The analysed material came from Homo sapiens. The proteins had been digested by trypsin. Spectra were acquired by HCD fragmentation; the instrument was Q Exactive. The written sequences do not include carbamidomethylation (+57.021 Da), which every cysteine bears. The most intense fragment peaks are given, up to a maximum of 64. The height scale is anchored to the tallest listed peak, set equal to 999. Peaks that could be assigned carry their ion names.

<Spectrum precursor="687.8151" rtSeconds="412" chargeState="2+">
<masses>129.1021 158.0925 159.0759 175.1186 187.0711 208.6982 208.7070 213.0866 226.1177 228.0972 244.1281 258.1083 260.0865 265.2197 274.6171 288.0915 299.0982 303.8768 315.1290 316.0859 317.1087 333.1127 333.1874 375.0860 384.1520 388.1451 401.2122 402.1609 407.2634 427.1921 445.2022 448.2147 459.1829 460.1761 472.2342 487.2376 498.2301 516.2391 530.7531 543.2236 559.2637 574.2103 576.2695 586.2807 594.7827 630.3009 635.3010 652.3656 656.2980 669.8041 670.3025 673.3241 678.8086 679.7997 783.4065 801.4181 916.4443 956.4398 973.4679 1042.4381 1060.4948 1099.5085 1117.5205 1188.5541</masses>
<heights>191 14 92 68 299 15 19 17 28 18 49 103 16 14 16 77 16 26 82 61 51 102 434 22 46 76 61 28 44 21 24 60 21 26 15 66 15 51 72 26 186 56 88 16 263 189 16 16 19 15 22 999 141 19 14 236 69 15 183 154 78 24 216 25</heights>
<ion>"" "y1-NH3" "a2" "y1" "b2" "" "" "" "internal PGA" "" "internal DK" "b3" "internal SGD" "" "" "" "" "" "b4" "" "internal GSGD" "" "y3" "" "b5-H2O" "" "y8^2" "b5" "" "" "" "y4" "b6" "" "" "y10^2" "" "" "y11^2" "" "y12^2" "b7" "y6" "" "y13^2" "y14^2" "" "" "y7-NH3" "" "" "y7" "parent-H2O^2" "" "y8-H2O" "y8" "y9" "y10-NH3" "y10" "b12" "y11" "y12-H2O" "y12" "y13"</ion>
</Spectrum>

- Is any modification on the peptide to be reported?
  No reportable modification.

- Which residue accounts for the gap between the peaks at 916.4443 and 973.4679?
  They sit 57.0236 apart, and that matches glycine (G) (residue mass 57.0215).

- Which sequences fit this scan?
    DAAGSGDKPGADTGR (99%)